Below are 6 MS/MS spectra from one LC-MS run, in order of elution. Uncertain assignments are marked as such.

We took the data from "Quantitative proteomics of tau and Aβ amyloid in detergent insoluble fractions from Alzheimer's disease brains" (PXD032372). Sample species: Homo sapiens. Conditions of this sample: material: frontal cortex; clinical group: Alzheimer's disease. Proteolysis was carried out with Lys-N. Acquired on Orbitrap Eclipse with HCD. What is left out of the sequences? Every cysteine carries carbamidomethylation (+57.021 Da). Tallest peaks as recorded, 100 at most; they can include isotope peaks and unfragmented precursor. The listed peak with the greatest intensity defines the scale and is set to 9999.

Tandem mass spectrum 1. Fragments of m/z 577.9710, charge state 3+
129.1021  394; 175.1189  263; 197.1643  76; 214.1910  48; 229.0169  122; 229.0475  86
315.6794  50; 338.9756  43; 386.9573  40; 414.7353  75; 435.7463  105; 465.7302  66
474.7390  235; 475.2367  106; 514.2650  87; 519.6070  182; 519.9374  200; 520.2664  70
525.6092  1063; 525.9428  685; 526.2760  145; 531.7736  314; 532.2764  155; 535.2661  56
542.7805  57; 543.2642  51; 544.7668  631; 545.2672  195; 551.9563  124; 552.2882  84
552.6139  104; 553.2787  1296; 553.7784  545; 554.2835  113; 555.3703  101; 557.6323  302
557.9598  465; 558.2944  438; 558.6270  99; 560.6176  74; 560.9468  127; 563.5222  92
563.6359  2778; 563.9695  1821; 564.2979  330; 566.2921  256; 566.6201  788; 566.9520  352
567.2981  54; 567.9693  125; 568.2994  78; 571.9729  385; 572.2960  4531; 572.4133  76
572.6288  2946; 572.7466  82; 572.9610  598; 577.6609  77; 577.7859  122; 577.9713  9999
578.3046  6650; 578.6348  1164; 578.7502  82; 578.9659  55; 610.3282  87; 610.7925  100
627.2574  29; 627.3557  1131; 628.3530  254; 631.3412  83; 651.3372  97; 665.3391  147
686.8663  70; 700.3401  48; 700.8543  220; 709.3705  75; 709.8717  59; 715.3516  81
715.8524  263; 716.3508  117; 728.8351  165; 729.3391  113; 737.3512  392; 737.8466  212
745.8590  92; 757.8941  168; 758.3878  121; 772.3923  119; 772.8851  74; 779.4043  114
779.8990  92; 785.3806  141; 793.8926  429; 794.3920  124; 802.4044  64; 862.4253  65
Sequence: KLGGRDSRSGSPMAR[+0.9840]R [probable, 85%]
Neutral mass: 1730.891 Da
Interpreted peaks: y1 at 175.1189, y5 at 631.3412, y8 at 862.4253, y10(2+) at 553.2787, y11(2+) at 610.7925, y14(2+) at 745.8590, y15(2+) at 802.4044, b6 at 627.3557, b8(2+) at 435.7463, b13(2+) at 665.3391, b14(2+) at 700.8543, b15(2+) at 779.4043, y10-17(2+) at 544.7668, y14-17(2+) at 737.3512, y15-17(2+) at 793.8926, b6-17 at 610.3282, b11-17(2+) at 542.7805, a2 at 214.1910, parent-18(3+) at 571.9729, parent-17(3+) at 572.2960, parent(3+) at 577.9713, y10-17(2+)+i at 545.2672, y10(2+)+i at 553.7784, y10(2+)+2i at 554.2835, parent-17(3+)+i at 572.6288, parent-17(3+)+2i at 572.9610, parent(3+)+i at 578.3046, parent(3+)+2i at 578.6348, parent(3+)+3i at 578.9659, y14-17(2+)+i at 737.8466, b15(2+)+i at 779.8990, y15-17(2+)+i at 794.3920

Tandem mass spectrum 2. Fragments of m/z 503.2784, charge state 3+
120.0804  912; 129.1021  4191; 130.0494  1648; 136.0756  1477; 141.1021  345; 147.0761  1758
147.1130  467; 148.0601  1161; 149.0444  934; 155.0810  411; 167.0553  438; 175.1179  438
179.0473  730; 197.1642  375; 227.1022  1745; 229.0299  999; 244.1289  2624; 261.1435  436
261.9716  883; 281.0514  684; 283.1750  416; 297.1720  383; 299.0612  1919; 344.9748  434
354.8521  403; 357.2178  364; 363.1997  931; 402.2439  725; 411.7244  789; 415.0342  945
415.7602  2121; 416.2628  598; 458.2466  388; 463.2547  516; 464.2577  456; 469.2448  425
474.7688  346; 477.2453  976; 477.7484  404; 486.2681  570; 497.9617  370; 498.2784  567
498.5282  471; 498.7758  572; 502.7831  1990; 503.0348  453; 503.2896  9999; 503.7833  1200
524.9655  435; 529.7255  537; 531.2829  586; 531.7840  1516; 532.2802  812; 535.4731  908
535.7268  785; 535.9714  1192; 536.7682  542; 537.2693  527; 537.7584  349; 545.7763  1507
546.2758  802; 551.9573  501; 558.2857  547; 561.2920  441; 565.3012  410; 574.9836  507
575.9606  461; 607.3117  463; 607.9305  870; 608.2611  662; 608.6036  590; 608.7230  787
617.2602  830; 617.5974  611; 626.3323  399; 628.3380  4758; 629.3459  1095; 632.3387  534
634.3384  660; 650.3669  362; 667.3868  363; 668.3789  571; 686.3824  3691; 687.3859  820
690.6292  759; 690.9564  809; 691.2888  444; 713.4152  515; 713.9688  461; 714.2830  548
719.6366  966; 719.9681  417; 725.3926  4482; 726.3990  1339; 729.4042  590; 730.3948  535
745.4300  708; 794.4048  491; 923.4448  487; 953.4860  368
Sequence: KQIATSGPPPEGGLR [secure, 99%]
Neutral mass: 1506.813 Da
Interpreted peaks: y1 at 175.1179, y4 at 402.2439, y5 at 531.2829, y6 at 628.3380, y7 at 725.3926, y7(2+) at 363.1997, y8(2+) at 411.7244, y13(2+) at 626.3323, b7 at 686.3824, b2-18(2+) at 120.0804, b7-18 at 668.3789, y6+i at 629.3459, b7+i at 687.3859, y7+i at 726.3990

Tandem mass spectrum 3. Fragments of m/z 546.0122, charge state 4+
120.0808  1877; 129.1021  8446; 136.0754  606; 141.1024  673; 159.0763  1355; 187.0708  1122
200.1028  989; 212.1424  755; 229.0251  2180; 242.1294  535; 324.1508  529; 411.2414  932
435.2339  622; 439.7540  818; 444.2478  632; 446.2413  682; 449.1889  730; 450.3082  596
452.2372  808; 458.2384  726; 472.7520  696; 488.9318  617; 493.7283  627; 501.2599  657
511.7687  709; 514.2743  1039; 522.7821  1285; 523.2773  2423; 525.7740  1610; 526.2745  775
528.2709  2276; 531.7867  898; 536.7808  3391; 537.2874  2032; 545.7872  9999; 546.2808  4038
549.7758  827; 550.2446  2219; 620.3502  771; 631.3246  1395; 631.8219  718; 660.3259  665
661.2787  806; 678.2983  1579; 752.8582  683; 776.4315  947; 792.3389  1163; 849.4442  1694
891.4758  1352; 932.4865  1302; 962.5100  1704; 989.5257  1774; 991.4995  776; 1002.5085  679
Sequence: KTAPFDSRFPNQNQTRNC [probable, 90%]
Neutral mass: 2180.020 Da
Interpreted peaks: y3 at 449.1889, y4 at 550.2446, y5 at 678.2983, y6 at 792.3389, b6 at 660.3259, b8(2+) at 452.2372, b9(2+) at 525.7740, b11(2+) at 631.3246, y5-17 at 661.2787, b2-18 at 212.1424, b5-17 at 528.2709, immonium F at 120.0808, b9(2+)+i at 526.2745, b11(2+)+i at 631.8219

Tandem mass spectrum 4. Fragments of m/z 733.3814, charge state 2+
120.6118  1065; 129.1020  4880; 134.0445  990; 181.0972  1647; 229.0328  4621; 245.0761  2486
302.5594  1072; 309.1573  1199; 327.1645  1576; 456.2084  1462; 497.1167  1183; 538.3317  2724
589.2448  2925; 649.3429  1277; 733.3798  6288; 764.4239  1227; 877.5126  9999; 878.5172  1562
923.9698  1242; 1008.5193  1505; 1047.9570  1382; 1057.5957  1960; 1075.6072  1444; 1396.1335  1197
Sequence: KPALQPELPTQED [probable, 90%]
Neutral mass: 1464.748 Da
Interpreted peaks: y1 at 134.0445, y5 at 589.2448, b5 at 538.3317, b7 at 764.4239, b8 at 877.5126, b10 at 1075.6072, y2-18 at 245.0761, b10-18 at 1057.5957, parent(2+) at 733.3798, internal PTQ-18 at 309.1573, internal PTQ at 327.1645, internal PTQE at 456.2084, b8+i at 878.5172

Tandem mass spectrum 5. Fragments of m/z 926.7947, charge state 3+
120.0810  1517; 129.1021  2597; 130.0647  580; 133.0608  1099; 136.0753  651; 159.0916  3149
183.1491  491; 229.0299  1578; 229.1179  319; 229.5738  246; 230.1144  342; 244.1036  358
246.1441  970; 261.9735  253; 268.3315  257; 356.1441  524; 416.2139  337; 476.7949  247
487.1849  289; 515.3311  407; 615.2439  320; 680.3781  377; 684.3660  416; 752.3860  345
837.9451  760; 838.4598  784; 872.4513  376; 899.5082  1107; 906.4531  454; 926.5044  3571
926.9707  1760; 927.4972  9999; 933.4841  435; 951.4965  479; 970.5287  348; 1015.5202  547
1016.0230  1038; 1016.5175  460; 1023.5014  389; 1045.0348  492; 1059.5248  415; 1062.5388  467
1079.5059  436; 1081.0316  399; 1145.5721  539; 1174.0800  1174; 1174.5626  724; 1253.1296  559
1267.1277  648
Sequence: KTADWRVLLFQ[+0.9840]TQSPEEMQGWIN [favoured, 70%] / KTADWRVLLFQTQ[+0.9840]SPEEMQGWIN [outside chance, 5%]
The doubt is over which residue is modified.
Neutral mass: 2777.362 Da
Interpreted peaks, assuming the first: y1 at 133.0608, y2 at 246.1441, b4 at 416.2139, b8 at 970.5287, b11(2+) at 680.3781, b14(2+) at 838.4598, b16(2+) at 951.4965, b17(2+) at 1016.0230, b19(2+) at 1145.5721, b20(2+) at 1174.0800, b21(2+) at 1267.1277, y2-17 at 229.1179, internal TQ at 230.1144, internal PEE at 356.1441, internal PEEM at 487.1849, internal PEEMQ at 615.2439, immonium F at 120.0810, immonium W at 159.0916, b17(2+)+i at 1016.5175

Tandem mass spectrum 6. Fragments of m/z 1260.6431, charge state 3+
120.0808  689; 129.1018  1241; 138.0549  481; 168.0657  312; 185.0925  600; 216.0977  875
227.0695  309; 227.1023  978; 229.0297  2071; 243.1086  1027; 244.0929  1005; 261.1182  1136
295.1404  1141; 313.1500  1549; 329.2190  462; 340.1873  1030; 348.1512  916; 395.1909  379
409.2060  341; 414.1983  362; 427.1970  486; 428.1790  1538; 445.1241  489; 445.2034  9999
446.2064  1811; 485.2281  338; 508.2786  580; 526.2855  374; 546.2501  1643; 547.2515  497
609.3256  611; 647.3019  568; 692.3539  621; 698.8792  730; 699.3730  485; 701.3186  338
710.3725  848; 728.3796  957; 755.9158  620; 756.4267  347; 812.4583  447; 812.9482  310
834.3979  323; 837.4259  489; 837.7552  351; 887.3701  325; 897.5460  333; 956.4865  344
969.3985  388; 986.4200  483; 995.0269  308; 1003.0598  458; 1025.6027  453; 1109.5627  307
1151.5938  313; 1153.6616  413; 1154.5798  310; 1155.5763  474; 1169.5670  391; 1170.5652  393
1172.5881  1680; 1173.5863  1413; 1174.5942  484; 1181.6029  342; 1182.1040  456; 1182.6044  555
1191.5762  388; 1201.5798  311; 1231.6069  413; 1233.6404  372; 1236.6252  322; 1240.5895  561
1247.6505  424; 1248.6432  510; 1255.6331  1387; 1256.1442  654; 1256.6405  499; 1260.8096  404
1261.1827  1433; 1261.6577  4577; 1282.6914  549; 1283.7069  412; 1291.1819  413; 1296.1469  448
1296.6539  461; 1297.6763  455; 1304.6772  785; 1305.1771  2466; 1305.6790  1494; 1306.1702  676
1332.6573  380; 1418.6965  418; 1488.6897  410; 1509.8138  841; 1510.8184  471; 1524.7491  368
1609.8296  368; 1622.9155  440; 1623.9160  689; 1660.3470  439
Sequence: KVTPTKELQQENIISFFEDNFVPEISVTTPSQN [probable, 90%]
Neutral mass: 3778.907 Da
Interpreted peaks: y2 at 261.1182, y3 at 348.1512, y4 at 445.2034, y5 at 546.2501, y6 at 647.3019, y11 at 1172.5881, y13 at 1418.6965, b3 at 329.2190, b8 at 897.5460, b9 at 1025.6027, b10 at 1153.6616, b11 at 1282.6914, b12(2+) at 698.8792, b13 at 1509.8138, b14 at 1622.9155, b20(2+) at 1181.6029, b22(2+) at 1304.6772, y2-18 at 243.1086, y2-17 at 244.0929, y4-18 at 427.1970, y4-17 at 428.1790, y11-18 at 1154.5798, y11-17 at 1155.5763, b22-17(2+) at 1296.1469, internal PS at 185.0925, internal SQ at 216.0977, internal PE at 227.1023, internal PSQ-18 at 295.1404, internal PSQ at 313.1500, internal PEI at 340.1873, internal TPSQ at 414.1983, internal PEISV at 526.2855, immonium F at 120.0808, y4+i at 446.2064, y5+i at 547.2515, y11+i at 1173.5863, y11+2i at 1174.5942, b20(2+)+i at 1182.1040, b20(2+)+2i at 1182.6044, b22-17(2+)+i at 1296.6539, b13+i at 1510.8184, b14+i at 1623.9160